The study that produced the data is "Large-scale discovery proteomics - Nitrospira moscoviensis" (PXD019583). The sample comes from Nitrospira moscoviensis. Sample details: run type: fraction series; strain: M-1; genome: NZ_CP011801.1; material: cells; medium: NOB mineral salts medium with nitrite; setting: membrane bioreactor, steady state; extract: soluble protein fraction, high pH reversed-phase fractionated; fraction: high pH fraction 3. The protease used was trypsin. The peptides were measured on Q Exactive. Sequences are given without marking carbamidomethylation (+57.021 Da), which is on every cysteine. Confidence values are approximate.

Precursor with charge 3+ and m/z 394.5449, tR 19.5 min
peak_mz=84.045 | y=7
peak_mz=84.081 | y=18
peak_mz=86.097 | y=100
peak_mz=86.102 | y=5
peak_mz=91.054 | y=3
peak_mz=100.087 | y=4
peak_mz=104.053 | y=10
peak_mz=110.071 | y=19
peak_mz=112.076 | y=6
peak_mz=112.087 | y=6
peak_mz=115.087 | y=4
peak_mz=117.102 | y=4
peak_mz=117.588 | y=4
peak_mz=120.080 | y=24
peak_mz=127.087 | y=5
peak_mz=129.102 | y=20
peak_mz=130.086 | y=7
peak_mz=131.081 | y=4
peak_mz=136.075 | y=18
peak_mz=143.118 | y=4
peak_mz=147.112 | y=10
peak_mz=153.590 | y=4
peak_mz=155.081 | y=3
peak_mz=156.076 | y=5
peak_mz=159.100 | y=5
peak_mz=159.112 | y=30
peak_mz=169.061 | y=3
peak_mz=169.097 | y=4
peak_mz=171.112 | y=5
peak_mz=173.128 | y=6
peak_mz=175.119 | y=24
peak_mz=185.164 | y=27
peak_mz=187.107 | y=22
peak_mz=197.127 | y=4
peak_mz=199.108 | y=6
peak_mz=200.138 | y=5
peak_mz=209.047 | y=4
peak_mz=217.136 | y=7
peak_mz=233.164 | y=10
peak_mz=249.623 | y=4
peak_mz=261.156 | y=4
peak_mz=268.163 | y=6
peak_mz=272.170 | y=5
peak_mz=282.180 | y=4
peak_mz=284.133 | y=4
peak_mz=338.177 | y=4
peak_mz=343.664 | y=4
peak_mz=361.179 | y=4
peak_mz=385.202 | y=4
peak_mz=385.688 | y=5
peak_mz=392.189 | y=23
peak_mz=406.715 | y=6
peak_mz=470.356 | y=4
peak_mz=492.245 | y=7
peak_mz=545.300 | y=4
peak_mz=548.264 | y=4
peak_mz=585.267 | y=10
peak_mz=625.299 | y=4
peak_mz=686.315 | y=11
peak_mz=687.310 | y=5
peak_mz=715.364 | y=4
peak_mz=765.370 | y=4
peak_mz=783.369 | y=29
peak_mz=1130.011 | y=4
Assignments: 175.119 is y1+ +R, 361.179 is y3+ +GE, 249.623 is y4++ +H, 585.267 is y5+ +S, 686.315 is y6+ +T, 343.664 is y6++, 783.369 is y7+ +P, 392.189 is y7++, 187.107 is b2+ +VS, 284.133 is y5-H2O++, 765.370 is y7-H2O+, 169.097 is b2-H2O+, 268.163 is b3-H2O+, 159.112 is a2+, 171.112 is int. PT-CO, 199.108 is int. PT, 84.045 is Imm-E-H2O, 86.097 is Imm-L/I, 110.071 is Imm-H, 112.087 is Imm-R-NH3
Candidates:
  VSVLPTSHGER: 99%
PTMs: none; Formula: C50H84N16O17; Calculated monoisotopic mass: 1180.6200 Da; Precursor error: -6.1 ppm; Cleavages seen: 7 of 10; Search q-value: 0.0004; Organism: Nitrospira moscoviensis; Neutral mass: 1180.613 Da; Stretches of unproven order: V1-S2, V3-L4, G9-E10